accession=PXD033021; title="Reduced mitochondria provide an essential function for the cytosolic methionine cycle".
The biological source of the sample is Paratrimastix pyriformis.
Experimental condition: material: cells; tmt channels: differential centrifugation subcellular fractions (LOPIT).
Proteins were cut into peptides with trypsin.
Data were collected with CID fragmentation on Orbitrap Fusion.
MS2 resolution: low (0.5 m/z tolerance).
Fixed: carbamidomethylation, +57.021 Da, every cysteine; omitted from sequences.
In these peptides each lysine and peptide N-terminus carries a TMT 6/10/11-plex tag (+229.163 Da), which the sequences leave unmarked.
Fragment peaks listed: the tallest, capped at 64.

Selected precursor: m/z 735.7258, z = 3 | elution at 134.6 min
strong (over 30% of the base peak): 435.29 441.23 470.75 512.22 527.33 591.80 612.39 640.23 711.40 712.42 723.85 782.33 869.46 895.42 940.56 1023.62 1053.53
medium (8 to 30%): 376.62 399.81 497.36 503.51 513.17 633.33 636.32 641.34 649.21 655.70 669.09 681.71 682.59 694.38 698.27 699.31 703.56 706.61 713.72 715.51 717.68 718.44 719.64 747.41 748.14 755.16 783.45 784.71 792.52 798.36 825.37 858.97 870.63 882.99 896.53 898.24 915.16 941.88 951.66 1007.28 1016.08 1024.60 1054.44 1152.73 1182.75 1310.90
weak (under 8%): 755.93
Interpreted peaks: 441.23 [y3], 497.36 [b3], 512.22 [y4], 513.17 [y4 M+1], 591.80 [b9^2], 612.39 [b4], 633.33 [y11^2], 640.23 [y5], 641.34 [y5 M+1], 669.09 [y12^2], 694.38 [y6-NH3], 703.56 [b11-H2O^2], 711.40 [y6], 712.42 [b11^2], 748.14 [b12^2], 782.33 [y7], 798.36 [b5], 869.46 [b6], 870.63 [b6 M+1], 882.99 [b15^2], 895.42 [y8], 896.53 [y8 M+1], 940.56 [b7], 1016.08 [b17^2], 1023.62 [y9], 1024.60 [y9 M+1], 1053.53 [b8], 1054.44 [b8 M+1], 1152.73 [y10], 1182.75 [b9]
Rank 1: GPIDWAALEQLAAQAHER (99%)
Modifications: only the fixed ones | Molecular formula: C95[13C]4H154N27[15N]O29 | Monoisotopic mass: 2204.1541 Da | Precursor mass error: +0.7 ppm | Explained intensity: 61% | Backbone bonds with an ion: 14 of 17 | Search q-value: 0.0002 | From protein: Nucleolar complex-associated protein 3 (PAPYR_877, A0ABQ8UT17) | Organism: Paratrimastix pyriformis | Precursor neutral mass: 2204.156 Da | Order taken from the database: G1-I3, H16-E17